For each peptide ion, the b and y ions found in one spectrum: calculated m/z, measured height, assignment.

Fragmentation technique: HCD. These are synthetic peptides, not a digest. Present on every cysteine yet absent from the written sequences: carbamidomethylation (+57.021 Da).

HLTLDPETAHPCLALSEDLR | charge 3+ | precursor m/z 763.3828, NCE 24
(251.150 67) b2
(288.203 40) y2
(558.278 13) b10++
(580.309 27) b5
(587.300 20) y10++
(854.920 60) y15++
(912.433 13) y16++
(943.459 7) b17++
(968.975 13) y17++
(978.489 7) b9
(1000.973 27) b18++
(1019.499 100) y18++
(1076.041 20) y19++
(1076.541 20) y9
(1115.548 7) b10
(1173.593 27) y10

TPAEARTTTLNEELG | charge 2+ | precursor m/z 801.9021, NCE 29
(189.123 20) y2
(199.108 11) b2
(270.145 9) b3
(318.166 4) y3
(399.187 8) b4
(414.714 2) b8++
(447.209 2) y4
(465.238 4) b9++
(470.225 3) b5
(521.780 8) b10++
(561.251 3) y5
(578.801 42) b11++
(626.326 5) b6
(643.323 93) b12++
(707.844 100) b13++
(727.373 7) b7
(751.378 2) y14++
(764.386 12) b14++
(775.383 2) y7
(828.421 13) b8
(929.469 15) b9
(1042.553 35) b10
(1133.580 2) y10
(1156.596 18) b11
(1204.617 4) y11
(1285.638 16) b12
(1333.659 3) y12
(1404.697 5) y13
(1414.681 25) b13

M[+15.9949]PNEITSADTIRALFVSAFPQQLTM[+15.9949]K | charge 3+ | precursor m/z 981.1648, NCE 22
(861.450 100) y7
(888.453 100) b16++
(967.488 50) b18++
(1008.518 100) y8
(1041.022 100) b19++
(1171.115 100) y21++

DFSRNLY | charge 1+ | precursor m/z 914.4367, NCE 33
(263.103 18) b2
(295.165 3) y2
(350.135 9) b3
(409.208 4) y3
(506.236 32) b4
(565.309 6) y4
(620.279 18) b5
(652.341 6) y5
(733.363 11) b6
(799.410 100) y6

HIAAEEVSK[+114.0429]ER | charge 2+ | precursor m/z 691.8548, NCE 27
(251.150 50) b2
(322.187 6) b3
(393.224 5) b4
(522.267 5) b5
(546.299 3) y3
(633.331 5) y4
(651.310 4) b6
(732.400 6) y5
(861.442 8) y6
(990.485 9) y7
(1061.522 19) y8
(1132.559 100) y9
(1245.643 10) y10

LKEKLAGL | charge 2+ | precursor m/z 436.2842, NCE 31
(132.102 37) y1
(189.123 35) y2
(242.186 16) b2
(260.160 8) y3
(342.226 4) b6++
(370.737 2) b7++
(371.229 84) b3
(373.245 14) y4
(379.742 76) y7++
(499.324 9) b4
(501.340 23) y5
(630.382 100) y6
(683.445 9) b6
(740.466 12) b7
(758.477 62) y7